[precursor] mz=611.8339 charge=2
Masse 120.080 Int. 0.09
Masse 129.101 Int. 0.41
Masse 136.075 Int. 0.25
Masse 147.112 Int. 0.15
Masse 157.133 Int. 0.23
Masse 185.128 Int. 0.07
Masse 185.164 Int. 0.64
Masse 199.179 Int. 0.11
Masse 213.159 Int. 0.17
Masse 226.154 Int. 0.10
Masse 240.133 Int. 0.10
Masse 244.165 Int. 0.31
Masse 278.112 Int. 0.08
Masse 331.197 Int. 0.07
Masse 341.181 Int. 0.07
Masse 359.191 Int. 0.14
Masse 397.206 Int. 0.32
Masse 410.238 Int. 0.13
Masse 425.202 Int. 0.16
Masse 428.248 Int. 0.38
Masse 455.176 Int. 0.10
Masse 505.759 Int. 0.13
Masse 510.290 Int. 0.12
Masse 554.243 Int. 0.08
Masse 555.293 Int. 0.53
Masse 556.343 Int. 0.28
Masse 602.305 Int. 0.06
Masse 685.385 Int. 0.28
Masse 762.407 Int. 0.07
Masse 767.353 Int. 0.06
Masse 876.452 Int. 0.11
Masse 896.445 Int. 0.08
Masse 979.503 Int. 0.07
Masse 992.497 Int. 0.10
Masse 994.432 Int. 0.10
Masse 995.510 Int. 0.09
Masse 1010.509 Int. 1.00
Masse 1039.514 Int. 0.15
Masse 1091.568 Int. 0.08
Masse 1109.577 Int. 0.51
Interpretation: IVN[-17.0265]DLEKPSPK (likely)
Identified fragments:
Masse 120.080 Int. 0.09 (none)
Masse 129.101 Int. 0.41 (y1-H2O)
Masse 136.075 Int. 0.25 (none)
Masse 147.112 Int. 0.15 (y1)
Masse 157.133 Int. 0.23 (none)
Masse 185.128 Int. 0.07 (none)
Masse 185.164 Int. 0.64 (a2)
Masse 199.179 Int. 0.11 (none)
Masse 213.159 Int. 0.17 (b2)
Masse 226.154 Int. 0.10 (y2-H2O)
Masse 240.133 Int. 0.10 (none)
Masse 244.165 Int. 0.31 (y2)
Masse 278.112 Int. 0.08 (none)
Masse 331.197 Int. 0.07 (y3)
Masse 341.181 Int. 0.07 (none)
Masse 359.191 Int. 0.14 (none)
Masse 397.206 Int. 0.32 (a4)
Masse 410.238 Int. 0.13 (y4-H2O)
Masse 425.202 Int. 0.16 (b4)
Masse 428.248 Int. 0.38 (y4)
Masse 455.176 Int. 0.10 (internal N[-17.0265]DLE)
Masse 505.759 Int. 0.13 (y9²⁺)
Masse 510.290 Int. 0.12 (none)
Masse 554.243 Int. 0.08 (none)
Masse 555.293 Int. 0.53 (y10²⁺)
Masse 556.343 Int. 0.28 (y5)
Masse 602.305 Int. 0.06 (none)
Masse 685.385 Int. 0.28 (y6)
Masse 762.407 Int. 0.07 (none)
Masse 767.353 Int. 0.06 (none)
Masse 876.452 Int. 0.11 (none)
Masse 896.445 Int. 0.08 (none)
Masse 979.503 Int. 0.07 (b9)
Masse 992.497 Int. 0.10 (y9-H2O)
Masse 994.432 Int. 0.10 (none)
Masse 995.510 Int. 0.09 (none)
Masse 1010.509 Int. 1.00 (y9)
Masse 1039.514 Int. 0.15 (none)
Masse 1091.568 Int. 0.08 (y10-H2O)
Masse 1109.577 Int. 0.51 (y10)

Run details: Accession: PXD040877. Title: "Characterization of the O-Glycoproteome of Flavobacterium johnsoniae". Derived from Flavobacterium johnsoniae UW101. Recorded for this sample: strain: UW101; material: soluble fraction; extract: SDS-PAGE gel bands, trypsin digest. The peptides come from proteins digested with trypsin. The instrument was Orbitrap Fusion Lumos.